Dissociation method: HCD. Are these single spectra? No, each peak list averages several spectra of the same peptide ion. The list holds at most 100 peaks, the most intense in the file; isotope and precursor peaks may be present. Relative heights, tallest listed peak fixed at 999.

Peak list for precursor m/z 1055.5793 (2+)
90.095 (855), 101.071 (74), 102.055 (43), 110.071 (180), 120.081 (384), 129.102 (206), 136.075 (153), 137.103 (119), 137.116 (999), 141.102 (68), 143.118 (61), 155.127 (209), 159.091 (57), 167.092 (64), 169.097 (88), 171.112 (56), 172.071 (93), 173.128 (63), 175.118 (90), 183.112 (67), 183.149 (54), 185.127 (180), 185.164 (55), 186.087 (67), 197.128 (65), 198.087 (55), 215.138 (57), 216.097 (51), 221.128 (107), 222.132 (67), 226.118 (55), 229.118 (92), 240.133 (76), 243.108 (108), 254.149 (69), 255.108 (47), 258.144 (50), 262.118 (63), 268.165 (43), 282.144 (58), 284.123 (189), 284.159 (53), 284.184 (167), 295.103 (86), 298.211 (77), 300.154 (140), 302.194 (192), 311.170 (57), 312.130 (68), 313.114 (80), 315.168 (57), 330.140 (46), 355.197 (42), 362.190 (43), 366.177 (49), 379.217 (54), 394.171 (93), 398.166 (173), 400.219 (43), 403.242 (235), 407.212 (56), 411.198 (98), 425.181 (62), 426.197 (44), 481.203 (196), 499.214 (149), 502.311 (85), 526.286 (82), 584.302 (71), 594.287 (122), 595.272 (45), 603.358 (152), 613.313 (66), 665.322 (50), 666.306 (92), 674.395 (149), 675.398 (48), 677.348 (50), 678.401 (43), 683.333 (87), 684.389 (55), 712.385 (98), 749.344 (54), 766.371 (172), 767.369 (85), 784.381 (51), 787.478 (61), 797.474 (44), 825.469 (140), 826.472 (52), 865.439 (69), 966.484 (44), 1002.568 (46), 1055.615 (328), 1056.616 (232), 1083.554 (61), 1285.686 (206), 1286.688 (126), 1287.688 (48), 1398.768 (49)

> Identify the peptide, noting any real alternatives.
  FK(+8)GNASVLPADNTLATVTFK(+8) (confidence 0.99)

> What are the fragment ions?
y1-18 137.12
F immonium 120.08
y3 403.24
y1 155.13
y12 1285.69
y2 302.19
int. PAD 284.12
int. PADN 398.17
b2 284.18
y5 603.36
int. PADNT 499.21
y6 674.40
b8 825.47
y12 iso1 1286.69
int. GNA 243.11
b7 712.39
y4 502.31
b5 526.29
int. ASV-18 240.13
b6 613.31
y7 787.48
a7 684.39
int. K(+8)GNA 379.22
b8 iso1 826.47
int. ASV 258.14
y13 1398.77
y12 iso2 1287.69
y6 iso1 675.40
int. GNAS 330.14
y9 1002.57
a8 797.47
int. NTLA 400.22

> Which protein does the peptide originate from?
Uncharacterized protein YdjY (ydjY, P76220), residues 203 to 222.

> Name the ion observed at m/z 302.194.
The signal at m/z 302.194 corresponds to y2, namely the last 2 residues (FK), charge 1+.